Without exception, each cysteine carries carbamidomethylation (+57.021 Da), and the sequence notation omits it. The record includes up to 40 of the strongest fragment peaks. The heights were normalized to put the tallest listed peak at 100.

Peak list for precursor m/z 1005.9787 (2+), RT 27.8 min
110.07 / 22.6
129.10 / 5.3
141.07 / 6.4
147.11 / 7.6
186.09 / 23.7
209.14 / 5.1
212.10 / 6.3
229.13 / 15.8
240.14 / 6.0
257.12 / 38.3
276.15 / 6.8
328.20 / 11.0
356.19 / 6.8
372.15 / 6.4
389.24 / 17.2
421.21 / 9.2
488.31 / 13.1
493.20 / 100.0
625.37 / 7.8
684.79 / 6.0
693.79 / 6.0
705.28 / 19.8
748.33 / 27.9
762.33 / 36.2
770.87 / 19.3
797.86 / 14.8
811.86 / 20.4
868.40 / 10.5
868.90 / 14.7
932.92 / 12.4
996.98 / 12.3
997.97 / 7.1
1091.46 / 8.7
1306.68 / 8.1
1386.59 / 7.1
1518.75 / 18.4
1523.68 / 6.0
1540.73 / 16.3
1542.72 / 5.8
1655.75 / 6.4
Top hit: no confident match
Neutral mass: 2009.943 Da

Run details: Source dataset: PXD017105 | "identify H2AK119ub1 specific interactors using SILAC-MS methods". Species: Homo sapiens. Recorded for this sample: strain: HEK293T; material: nuclear extract pull-down; extract: mononucleosome pull-down, in-gel digest; bait: H2AK119ub1 mononucleosome and unmodified H2A mononucleosome mixed. Protease: trypsin. Setup: Q Exactive, HCD.